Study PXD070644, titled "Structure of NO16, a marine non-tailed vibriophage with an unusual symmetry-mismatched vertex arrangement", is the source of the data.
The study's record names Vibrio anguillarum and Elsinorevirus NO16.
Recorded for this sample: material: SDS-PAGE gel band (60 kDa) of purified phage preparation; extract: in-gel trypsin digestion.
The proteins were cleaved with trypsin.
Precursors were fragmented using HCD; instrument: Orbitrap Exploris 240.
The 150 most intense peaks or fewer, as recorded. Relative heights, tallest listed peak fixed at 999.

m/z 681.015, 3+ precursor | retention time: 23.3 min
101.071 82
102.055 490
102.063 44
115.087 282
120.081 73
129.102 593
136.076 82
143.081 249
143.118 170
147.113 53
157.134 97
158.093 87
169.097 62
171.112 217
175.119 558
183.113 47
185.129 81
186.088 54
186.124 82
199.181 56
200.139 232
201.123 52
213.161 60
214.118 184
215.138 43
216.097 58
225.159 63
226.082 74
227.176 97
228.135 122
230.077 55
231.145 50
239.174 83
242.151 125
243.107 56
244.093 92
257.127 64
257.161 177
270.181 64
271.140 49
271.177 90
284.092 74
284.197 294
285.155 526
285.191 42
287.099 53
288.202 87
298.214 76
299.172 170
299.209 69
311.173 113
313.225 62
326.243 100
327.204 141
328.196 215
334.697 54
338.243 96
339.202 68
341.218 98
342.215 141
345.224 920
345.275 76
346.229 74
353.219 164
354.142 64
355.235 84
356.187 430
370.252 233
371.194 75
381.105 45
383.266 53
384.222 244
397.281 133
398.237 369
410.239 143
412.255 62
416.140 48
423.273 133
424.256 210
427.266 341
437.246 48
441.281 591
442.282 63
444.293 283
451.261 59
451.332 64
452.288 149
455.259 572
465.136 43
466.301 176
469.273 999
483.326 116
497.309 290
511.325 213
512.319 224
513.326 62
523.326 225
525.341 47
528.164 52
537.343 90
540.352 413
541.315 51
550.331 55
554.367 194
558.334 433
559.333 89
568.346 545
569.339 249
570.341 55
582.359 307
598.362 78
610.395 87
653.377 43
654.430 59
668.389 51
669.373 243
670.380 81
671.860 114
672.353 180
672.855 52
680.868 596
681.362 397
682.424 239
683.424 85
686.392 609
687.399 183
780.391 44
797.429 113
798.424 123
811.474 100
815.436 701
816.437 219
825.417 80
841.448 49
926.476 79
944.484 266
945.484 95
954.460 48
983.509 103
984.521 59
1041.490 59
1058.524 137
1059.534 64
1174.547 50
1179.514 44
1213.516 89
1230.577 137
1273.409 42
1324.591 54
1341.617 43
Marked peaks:
- 101.071: imm. Q
- 102.055: imm. E
- 115.087: a2
- 143.081: b2
- 158.093: y1-NH3
- 175.119: y1
- 186.124: a3
- 214.118: b3
- 228.135: internal-VAG
- 242.151: internal-AGL
- 270.181: internal-VGI
- 271.140: internal-NVG
- 271.177: y2-NH3
- 287.099: internal-GDN
- 288.202: y2
- 299.209: internal-AKV
- 328.196: y3-NH3
- 341.218: internal-VAGL
- 342.215: b4
- 345.224: y3
- 346.229: y3 iso1
- 371.194: internal-AGLE
- 384.222: internal-NVGI
- 416.140: internal-EGDN
- 423.273: b5-H2O
- 424.256: b5-NH3
- 427.266: y4-NH3
- 441.281: b5
- 442.282: b5 iso1
- 444.293: y4
- 512.319: b6
- 513.326: b6 iso1
- 541.315: y5-NH3
- 558.334: y5
- 559.333: y5 iso1
- 569.339: b7
- 570.341: b7 iso1
- 669.373: y6-NH3
- 670.380: y6-NH3 iso1
- 686.392: y6
- 687.399: y6 iso1
- 797.429: y7-H2O
- 811.474: b9
- 815.436: y7
- 816.437: y7 iso1
- 926.476: y8-H2O
- 944.484: y8
- 945.484: y8 iso1
- 983.509: b11
- 984.521: b11 iso1
- 1041.490: y9-NH3
- 1058.524: y9
- 1059.534: y9 iso1
- 1230.577: y11
Best match: AAAKVAGLEGDNEEQNVGIR, 99%
Modifications: none; Elemental formula: C84H141N27O32; Calculated monoisotopic mass: 2040.0236 Da; Matched intensity: 43%; Backbone bonds with an ion: 16 of 19; Species: Vibrio anguillarum; Order taken from the database: L8-E9, G10-D11